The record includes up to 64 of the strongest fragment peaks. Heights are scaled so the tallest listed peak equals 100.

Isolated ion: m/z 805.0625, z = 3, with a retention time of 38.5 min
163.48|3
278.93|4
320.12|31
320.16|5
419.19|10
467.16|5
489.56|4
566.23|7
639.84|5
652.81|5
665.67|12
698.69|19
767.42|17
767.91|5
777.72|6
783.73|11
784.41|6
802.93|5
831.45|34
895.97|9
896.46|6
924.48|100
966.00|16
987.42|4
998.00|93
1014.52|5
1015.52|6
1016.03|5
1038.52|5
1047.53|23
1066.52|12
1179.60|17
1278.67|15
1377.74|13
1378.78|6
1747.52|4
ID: DGFVM[+15.9949]GEGAGVVVLEDYDKAVAR
Reliability: 99%
Mods: oxidation on M5
Chemical formula: C105H165N27O36S
Theoretical neutral mass: 2412.1631 Da
Mass error: +1.1 ppm
Protein: 3-oxoacyl-[acyl-carrier-protein] synthase 2 (fabF2, A0A0D8FRM2)
Position in protein: 216-238
Organism: Ferrimicrobium acidiphilum
Precursor neutral mass: 2412.166 Da
Residues whose order the peaks leave open: D1-F3, G10-V11, E15-R23
Marked peaks: 924.48 (y_18++); 998.00 (y_19++); 831.45 (y_16++); 320.12 (b_3+); 1047.53 (y_20++); 698.69 (y_20+++); 1179.60 (y_10+); 767.42 (y_14++); 966.00 (y_19-CH4SO++); 1278.67 (y_11+); 1377.74 (y_12+); 1066.52 (y_9+); 783.73 (p-CH4SO+++); 419.19 (b_4+); 895.97 (y_17++); 566.23 (b_5+); 1038.52 (y_20-H2O++); 639.84 (y_11++); 802.93 (y_15++)

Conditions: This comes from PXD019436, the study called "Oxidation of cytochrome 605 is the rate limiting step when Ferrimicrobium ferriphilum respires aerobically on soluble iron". Taxonomy: Ferrimicrobium acidiphilum DSM 19497. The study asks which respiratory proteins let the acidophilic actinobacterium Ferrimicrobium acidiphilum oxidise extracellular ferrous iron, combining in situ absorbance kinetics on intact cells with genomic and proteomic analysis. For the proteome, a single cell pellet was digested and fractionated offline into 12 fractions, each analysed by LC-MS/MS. Proteins were proteolysed with trypsin. The peptide ions were fragmented by HCD; the mass spectrometer was Orbitrap Fusion.